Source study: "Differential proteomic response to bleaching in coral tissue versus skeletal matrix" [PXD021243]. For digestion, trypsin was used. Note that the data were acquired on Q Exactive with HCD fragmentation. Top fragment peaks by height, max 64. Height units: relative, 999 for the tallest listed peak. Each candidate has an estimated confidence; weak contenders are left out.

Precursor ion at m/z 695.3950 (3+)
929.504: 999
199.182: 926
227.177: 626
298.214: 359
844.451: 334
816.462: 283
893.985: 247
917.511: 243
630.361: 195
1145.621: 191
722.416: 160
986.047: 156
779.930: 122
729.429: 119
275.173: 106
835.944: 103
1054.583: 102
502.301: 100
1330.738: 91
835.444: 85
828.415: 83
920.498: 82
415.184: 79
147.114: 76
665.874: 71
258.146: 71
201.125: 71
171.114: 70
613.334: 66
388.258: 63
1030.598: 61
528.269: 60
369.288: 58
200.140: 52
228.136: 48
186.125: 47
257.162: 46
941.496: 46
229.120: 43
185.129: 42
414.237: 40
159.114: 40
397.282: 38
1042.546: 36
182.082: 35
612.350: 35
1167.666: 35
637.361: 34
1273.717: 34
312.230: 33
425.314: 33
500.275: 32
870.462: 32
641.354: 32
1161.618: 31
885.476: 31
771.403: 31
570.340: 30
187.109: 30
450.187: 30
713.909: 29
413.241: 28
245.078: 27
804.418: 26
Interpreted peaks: 147.114: y1+; 159.114: int. SV-CO; 171.114: int. AV; 185.129: int. LA; 186.125: int. GK; 187.109: int. SV; 199.182: a2+; 200.140: int. VQ-CO; 201.125: int. VE-CO; 227.177: b2+; 228.136: int. VQ; 229.120: int. VE; 245.078: int. ED; 257.162: y2-H2O+; 258.146: y2-NH3+; 275.173: y2+; 298.214: b3+; 369.288: a4+; 388.258: y3+; 397.282: b4+; 413.241: int. LAVE; 414.237: int. DLGK; 415.184: int. AVED; 502.301: y4+; 613.334: y5-NH3+; 630.361: y5+; 637.361: y11++; 641.354: b6+; 665.874: y12++; 713.909: y13-NH3++; 722.416: y13++; 729.429: y6+; 779.930: y14++; 816.462: y7+; 835.444: y15-H2O++; 835.944: y15-NH3++; 844.451: y15++; 885.476: y16-NH3++; 893.985: y16++; 917.511: y8+; 920.498: y17-H2O++; 929.504: y17++; 986.047: y18++; 1030.598: y9+; 1054.583: b10+; 1145.621: y10+; 1167.666: b11+; 1273.717: y11+; 1330.738: y12+
Candidate: LLAVEDLGKDLTSVQNLQK
Match confidence: 99%
Modifications: none | Chemical formula: C91H158N24O31 | Precursor mass error: +5.1 ppm | Cleavages seen: 18 of 18 | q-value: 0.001 | Order taken from the database: none